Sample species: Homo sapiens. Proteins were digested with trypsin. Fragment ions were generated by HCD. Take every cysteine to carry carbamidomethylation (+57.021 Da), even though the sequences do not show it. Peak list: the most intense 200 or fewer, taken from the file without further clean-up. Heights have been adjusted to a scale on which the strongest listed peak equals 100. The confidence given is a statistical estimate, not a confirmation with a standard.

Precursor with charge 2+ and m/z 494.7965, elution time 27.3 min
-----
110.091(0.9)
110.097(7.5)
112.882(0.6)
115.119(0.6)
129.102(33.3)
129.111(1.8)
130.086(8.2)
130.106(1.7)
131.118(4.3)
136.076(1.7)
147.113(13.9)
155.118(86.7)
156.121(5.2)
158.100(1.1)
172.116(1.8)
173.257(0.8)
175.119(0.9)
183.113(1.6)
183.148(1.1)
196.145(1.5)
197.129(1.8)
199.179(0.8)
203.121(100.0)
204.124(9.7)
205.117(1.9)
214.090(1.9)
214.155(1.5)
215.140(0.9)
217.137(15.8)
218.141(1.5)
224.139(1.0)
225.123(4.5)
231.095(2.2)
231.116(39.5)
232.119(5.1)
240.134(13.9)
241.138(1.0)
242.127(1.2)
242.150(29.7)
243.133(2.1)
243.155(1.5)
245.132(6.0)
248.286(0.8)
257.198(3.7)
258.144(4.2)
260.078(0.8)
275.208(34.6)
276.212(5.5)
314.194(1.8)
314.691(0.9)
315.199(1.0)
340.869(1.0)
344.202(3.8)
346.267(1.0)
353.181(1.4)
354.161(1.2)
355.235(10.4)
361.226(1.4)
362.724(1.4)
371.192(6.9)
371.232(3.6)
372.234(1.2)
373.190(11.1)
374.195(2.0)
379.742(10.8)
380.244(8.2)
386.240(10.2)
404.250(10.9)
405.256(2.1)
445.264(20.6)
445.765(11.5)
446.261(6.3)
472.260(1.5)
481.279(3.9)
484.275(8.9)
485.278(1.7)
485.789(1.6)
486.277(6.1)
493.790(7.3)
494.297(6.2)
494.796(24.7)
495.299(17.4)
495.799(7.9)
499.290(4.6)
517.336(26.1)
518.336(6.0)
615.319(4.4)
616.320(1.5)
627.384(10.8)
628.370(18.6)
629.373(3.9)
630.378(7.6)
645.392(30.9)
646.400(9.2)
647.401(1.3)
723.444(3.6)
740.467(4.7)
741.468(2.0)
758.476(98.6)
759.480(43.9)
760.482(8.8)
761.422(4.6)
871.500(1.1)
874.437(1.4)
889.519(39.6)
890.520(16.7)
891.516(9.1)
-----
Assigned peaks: 129.102 y1-H2O, 130.086 y1-NH3, 130.106 y1-H2O isotope, 147.113 y1, 203.121 a2, 204.124 a2 isotope, 214.155 LQ-CO internal, 215.140 LE-CO internal, 217.137 ML-CO internal, 218.141 ML-CO internal isotope, 225.123 LE-H2O internal, 231.116 b2, 232.119 b2 isotope, 240.134 EK-H2O internal, 241.138 EK-H2O internal isotope, 242.150 LQ internal, 243.133 LE internal, 243.155 LQ internal isotope, 245.132 ML internal, 257.198 y2-H2O, 258.144 EK internal, 275.208 y2, 276.212 y2 isotope, 314.194 y5-H2O(2+), 314.691 y5-NH3(2+), 344.202 b3, 353.181 QLE-H2O internal, 355.235 LQL internal, 371.192 QLE internal, 371.232 y6-NH3(2+), 373.190 MLQ internal, 374.195 MLQ internal isotope, 379.742 y6(2+), 380.244 y6(2+) isotope, 386.240 y3-H2O, 404.250 y3, 405.256 y3 isotope, 445.264 y7(2+), 445.765 y7(2+) isotope, 472.260 b4, 484.275 LQLE internal, 485.278 LQLE internal isotope, 485.789 precursor-H2O(2+), 486.277 MLQL internal, 494.796 precursor(2+), 495.299 precursor(2+) isotope, 495.799 precursor(2+) 2nd isotope, 499.290 QLEK internal, 517.336 y4, 518.336 y4 isotope, 627.384 y5-H2O, 628.370 y5-NH3, 629.373 y5-NH3 isotope, 645.392 y5, 646.400 y5 isotope, 647.401 y5 2nd isotope, 740.467 y6-H2O, 741.468 y6-H2O isotope, 758.476 y6, 759.480 y6 isotope, 760.482 y6 2nd isotope, 871.500 y7-H2O, 889.519 y7, 890.520 y7 isotope, 891.516 y7 2nd isotope
Candidate peptides:
  VMLQLEKK | confident
Modified residues: none
Mass error: -0.2 ppm
Explained intensity: 82%
Organism: Homo sapiens
Residues whose order the peaks leave open: none